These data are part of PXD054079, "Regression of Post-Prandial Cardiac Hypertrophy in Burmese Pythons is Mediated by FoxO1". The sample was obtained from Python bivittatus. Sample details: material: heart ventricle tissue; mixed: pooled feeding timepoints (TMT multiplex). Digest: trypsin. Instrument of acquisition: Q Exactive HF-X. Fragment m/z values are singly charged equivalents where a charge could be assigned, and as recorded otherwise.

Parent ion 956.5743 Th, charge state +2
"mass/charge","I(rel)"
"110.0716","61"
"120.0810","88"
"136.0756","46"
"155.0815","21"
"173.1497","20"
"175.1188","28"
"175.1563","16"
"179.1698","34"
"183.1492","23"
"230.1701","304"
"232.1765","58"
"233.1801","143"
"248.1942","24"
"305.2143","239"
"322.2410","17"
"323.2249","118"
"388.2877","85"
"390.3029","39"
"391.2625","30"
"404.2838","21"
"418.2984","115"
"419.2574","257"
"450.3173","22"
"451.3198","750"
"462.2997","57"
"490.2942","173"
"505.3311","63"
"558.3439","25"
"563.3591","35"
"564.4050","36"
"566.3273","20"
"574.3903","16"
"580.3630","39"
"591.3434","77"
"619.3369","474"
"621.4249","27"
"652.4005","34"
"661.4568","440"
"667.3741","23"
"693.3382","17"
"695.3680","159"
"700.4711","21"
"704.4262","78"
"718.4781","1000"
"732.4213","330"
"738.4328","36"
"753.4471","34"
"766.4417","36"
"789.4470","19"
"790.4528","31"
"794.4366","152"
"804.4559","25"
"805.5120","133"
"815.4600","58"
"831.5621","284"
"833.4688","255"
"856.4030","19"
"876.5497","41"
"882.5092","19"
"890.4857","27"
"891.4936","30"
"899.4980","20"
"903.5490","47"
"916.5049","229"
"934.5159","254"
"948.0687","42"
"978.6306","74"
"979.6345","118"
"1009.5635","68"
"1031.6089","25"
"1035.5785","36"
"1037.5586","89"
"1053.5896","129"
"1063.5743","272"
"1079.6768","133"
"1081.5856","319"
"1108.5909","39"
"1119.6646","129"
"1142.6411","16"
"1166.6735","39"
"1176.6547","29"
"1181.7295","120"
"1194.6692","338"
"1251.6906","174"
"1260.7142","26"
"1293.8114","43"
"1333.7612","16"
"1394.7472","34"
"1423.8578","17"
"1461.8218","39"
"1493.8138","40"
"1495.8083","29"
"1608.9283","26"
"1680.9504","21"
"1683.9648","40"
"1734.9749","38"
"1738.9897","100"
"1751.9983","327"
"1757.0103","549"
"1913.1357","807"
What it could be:
* [+304.2071]-NAELTTFIGPLK[+304.2071] (99%)
Modified residues: a TMTpro tag on the N-terminus and a TMTpro tag on K12
Monoisotopic mass: 1911.1326 Da
Precursor error: +0.7 ppm
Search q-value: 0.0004
From protein: Methyltransferase NSUN6 isoform X1 (NSUN6, A0A9F5N5Z4)
Organism: Python bivittatus
Residues whose order the peaks leave open: none
Marked peaks: 120.0810 -> immonium F, 155.0815 -> internal GP, 305.2143 -> cleaved tag, 391.2625 -> a1, 419.2574 -> b1, 451.3198 -> y1, 462.2997 -> a2, 490.2942 -> b2, 564.4050 -> y2, 591.3434 -> a3, 619.3369 -> b3, 661.4568 -> y3, 700.4711 -> y4-H2O, 704.4262 -> a4, 718.4781 -> y4, 732.4213 -> b4, 815.4600 -> b5-H2O, 831.5621 -> y5, 833.4688 -> b5, 916.5049 -> b6-H2O, 934.5159 -> b6, 948.0687 -> p-NH3++, 978.6306 -> y6, 1053.5896 -> a7, 1063.5743 -> b7-H2O, 1079.6768 -> y7, 1081.5856 -> b7, 1166.6735 -> a8, 1176.6547 -> b8-H2O, 1194.6692 -> b8, 1251.6906 -> b9, 1293.8114 -> y9, 1461.8218 -> b11